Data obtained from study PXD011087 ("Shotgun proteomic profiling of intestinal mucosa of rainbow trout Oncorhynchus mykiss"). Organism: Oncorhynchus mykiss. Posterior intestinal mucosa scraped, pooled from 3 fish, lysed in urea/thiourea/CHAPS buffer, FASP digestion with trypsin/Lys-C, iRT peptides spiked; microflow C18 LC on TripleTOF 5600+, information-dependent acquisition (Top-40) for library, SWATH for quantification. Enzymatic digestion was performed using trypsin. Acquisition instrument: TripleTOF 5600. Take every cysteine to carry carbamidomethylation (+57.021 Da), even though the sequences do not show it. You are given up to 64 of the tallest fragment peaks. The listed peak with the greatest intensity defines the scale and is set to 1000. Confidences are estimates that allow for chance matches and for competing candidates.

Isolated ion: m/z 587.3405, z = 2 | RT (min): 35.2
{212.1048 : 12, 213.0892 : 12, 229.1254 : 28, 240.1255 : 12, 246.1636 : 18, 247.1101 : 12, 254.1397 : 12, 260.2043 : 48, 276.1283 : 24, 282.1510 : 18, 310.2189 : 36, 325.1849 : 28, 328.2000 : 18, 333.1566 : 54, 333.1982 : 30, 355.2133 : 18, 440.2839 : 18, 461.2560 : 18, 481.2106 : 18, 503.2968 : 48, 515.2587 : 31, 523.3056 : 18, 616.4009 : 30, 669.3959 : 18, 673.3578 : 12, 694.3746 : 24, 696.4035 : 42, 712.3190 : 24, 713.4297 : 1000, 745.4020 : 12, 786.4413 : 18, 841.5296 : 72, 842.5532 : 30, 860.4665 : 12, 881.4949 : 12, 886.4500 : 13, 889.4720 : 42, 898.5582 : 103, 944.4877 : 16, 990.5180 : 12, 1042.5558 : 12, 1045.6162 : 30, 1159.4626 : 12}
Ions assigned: 713.4297 [y7], 898.5582 [y9], 841.5296 [y8], 333.1566 [b4], 503.2968 [y5], 696.4035 [y7-NH3], 1045.6162 [y10], 229.1254 [y2-NH3], 461.2560 [b5], 523.3056 [y10++], 328.2000 [y3-NH3]
Proposed sequence: GAFGKPLGTVAR [very likely, 90%]
PTMs: none | Theoretical neutral mass: 1172.6666 Da | Cleavages seen: 5 of 11 | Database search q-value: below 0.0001 | Residues whose order the peaks leave open: G1-A2, P6-L7, G8-R12